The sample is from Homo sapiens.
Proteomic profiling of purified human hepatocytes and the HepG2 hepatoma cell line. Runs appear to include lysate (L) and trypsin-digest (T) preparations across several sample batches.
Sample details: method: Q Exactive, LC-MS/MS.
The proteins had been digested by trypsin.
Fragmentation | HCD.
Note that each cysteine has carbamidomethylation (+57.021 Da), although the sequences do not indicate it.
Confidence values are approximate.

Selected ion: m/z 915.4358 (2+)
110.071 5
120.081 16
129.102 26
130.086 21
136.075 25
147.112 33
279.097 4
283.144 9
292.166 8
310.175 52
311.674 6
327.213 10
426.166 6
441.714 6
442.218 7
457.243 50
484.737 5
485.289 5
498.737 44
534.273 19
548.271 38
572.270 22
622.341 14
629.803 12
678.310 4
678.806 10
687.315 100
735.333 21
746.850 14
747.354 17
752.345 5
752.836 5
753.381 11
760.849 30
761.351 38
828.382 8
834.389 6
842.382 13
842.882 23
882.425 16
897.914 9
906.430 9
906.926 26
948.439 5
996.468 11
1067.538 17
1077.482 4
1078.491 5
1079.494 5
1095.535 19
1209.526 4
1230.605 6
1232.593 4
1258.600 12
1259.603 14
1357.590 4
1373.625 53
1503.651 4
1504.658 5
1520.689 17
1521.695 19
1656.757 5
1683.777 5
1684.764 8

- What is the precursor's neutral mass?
  1828.857 Da, the result of (m/z minus 1.00728) times 2.

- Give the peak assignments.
  m/z 110.071: imm(H)
m/z 120.081: imm(F)
m/z 129.102: y1-18
m/z 130.086: y1-17
m/z 136.075: imm(Y)
m/z 147.112: y1
m/z 279.097: int YD
m/z 292.166: y2-18
m/z 310.175: y2
m/z 327.213: b3
m/z 426.166: int YDF
m/z 441.714: b8^2
m/z 457.243: y3
m/z 498.737: b9^2
m/z 548.271: b10^2
m/z 572.270: y4
m/z 622.341: b6
m/z 629.803: b11^2
m/z 678.310: b12-18^2
m/z 678.806: b12-17^2
m/z 687.315: b12^2
m/z 735.333: y5
m/z 753.381: b7
m/z 760.849: b13^2
m/z 761.351: b13^2 iso1
m/z 842.382: b14^2
m/z 842.882: b14^2 iso1
m/z 882.425: b8
m/z 906.430: prec-18^2
m/z 906.926: prec-17^2
m/z 948.439: y7
m/z 996.468: b9
m/z 1067.538: a10
m/z 1077.482: y8
m/z 1078.491: y8 iso1
m/z 1079.494: y8 iso2
m/z 1095.535: b10
m/z 1230.605: a11
m/z 1258.600: b11
m/z 1259.603: b11 iso1
m/z 1373.625: b12
m/z 1503.651: y12
m/z 1504.658: y12 iso1
m/z 1520.689: b13
m/z 1521.695: b13 iso1

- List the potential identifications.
  GLRGTHMENVYDFYK
Chance of being right: 99%

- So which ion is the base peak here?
  The ion observed at m/z 687.315 is b12^2. It represents the first 12 residues (GLRGTHMENVYD), charge 2+.